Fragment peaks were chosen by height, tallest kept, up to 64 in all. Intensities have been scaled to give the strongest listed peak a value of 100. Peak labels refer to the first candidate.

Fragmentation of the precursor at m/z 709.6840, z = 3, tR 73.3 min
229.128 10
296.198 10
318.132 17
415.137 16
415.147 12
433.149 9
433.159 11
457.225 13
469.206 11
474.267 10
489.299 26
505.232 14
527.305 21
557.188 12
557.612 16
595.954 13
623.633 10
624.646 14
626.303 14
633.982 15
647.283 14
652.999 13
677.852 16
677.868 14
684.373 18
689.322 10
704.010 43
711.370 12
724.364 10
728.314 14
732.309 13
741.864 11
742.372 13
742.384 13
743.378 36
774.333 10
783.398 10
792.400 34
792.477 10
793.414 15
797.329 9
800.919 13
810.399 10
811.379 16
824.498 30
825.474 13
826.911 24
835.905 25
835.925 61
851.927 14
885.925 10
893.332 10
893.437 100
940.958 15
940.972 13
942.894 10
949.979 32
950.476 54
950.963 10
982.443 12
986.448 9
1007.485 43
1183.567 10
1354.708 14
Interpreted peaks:
- b4, 457.23
- y5, 489.30
- y16+++, 595.95
- precursor-NH3+++, 704.01
- y14-H2O++, 783.40
- y14++, 792.40
- y8, 824.50
- y15-H2O++, 826.91
- y15++, 835.93
- y16++, 893.44
- y17-H2O++, 940.97
- y17++, 949.98
- y17++ isotope, 950.48
- y18++, 1007.49
Candidates, best first:
* LDLDSTEWDDIHVVTGALK 90%
PTMs: none
Chemical formula: C94H147N23O33
Monoisotopic mass: 2126.0532 Da
Share of listed intensity explained: 43%
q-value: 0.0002
Taxon: Homo sapiens
Observed mass: 2126.030 Da
Stretches of unproven order: T6-I11, H12-V14, T15-K19

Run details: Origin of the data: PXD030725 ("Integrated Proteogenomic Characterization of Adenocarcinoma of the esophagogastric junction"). This sample is of Homo sapiens origin. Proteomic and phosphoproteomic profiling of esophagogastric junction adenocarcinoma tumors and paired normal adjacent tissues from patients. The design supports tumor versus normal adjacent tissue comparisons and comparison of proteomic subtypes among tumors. Experimental condition: material: esophagogastric junction tissue. Enzyme used for proteolysis: trypsin. Which instrument? autoflex.